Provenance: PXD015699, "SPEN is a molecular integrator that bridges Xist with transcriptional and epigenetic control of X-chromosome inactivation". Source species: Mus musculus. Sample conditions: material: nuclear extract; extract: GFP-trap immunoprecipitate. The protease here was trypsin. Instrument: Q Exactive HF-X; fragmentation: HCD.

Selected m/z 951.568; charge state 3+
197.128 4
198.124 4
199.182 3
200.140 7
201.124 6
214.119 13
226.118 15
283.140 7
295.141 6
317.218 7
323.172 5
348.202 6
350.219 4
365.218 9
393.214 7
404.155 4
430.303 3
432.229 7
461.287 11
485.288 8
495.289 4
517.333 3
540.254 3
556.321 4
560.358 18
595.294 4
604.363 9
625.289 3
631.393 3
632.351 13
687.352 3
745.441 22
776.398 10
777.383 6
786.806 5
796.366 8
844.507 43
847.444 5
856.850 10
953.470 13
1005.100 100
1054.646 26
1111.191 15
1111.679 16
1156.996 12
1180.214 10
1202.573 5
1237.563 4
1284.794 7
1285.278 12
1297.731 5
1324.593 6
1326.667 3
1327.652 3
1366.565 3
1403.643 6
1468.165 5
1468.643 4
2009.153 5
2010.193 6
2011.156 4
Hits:
#1 AAAAPLHLVPPQPLPRPLIQPASSLGLK [probable, 90%]
Mods: none
Formula: C133H222N36O33
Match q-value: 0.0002
Protein: Transcription termination factor 2 (Ttf2, Q5NC05)
Residues: 458-485
Protein's organism: Mus musculus
Precursor neutral mass: 2851.682 Da
Annotation: 317.218 y3, 430.303 y4, 517.333 y5, 604.363 y6, 2009.153 y19, 1005.100 y19^2, 1054.646 y20^2, 1111.191 y21^2, 1284.794 y24^2, 214.119 b3, 495.289 b6, 632.351 b7, 745.441 b8, 844.507 b9, 197.128 internal VP, 198.124 internal PQ-CO, 201.124 internal SL, 226.118 internal PQ, 323.172 internal PPQ, 348.202 internal PLH, 350.219 internal HLV, 461.287 internal PLHL, 560.358 internal PLHLV